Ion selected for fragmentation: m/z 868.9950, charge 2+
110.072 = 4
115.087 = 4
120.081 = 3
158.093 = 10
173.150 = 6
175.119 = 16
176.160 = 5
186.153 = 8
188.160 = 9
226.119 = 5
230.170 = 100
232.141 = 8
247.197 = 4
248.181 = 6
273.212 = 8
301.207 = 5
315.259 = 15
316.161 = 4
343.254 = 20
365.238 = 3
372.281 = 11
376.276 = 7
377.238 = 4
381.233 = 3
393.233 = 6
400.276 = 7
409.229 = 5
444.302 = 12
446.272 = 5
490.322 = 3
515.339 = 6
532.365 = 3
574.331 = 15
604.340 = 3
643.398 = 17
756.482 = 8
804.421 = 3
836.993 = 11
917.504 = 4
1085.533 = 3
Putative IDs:
1) [TMT6plex]-LTAQIISSM[Oxidation]TASLR (99%)
Mods: a TMT 6/10/11-plex tag on the N-terminus and oxidation on M9
Monoisotopic mass: 1735.9705 Da
Mass error: +2.8 ppm
Explained intensity: 60%
Backbone bonds with an ion: 7 of 13
Neutral mass: 1735.975 Da
Residues whose order the peaks leave open: I6-T10, A11-L13
Interpreted peaks:
110.072 = 4 unknown
115.087 = 4 unknown
120.081 = 3 unknown
158.093 = 10 y(1)-NH3
173.150 = 6 unknown
175.119 = 16 y(1)
176.160 = 5 unknown
186.153 = 8 unknown
188.160 = 9 unknown
226.119 = 5 unknown
230.170 = 100 cleaved tag
232.141 = 8 unknown
247.197 = 4 unknown
248.181 = 6 unknown
273.212 = 8 unknown
301.207 = 5 unknown
315.259 = 15 a(1)
316.161 = 4 unknown
343.254 = 20 b(1)
365.238 = 3 unknown
372.281 = 11 unknown
376.276 = 7 unknown
377.238 = 4 unknown
381.233 = 3 unknown
393.233 = 6 unknown
400.276 = 7 unknown
409.229 = 5 unknown
444.302 = 12 b(2)
446.272 = 5 y(4)
490.322 = 3 unknown
515.339 = 6 b(3)
532.365 = 3 unknown
574.331 = 15 unknown
604.340 = 3 unknown
643.398 = 17 b(4)
756.482 = 8 b(5)
804.421 = 3 y(8)-CH4SO
836.993 = 11 prec-CH4SO^2+
917.504 = 4 y(9)-CH4SO
1085.533 = 3 unknown

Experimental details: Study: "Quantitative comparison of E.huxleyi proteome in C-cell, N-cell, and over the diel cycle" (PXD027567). The origin of the sample is Emiliania huxleyi. The protease used was trypsin. Fragmentation was carried out by HCD, with Q Exactive HF as the instrument.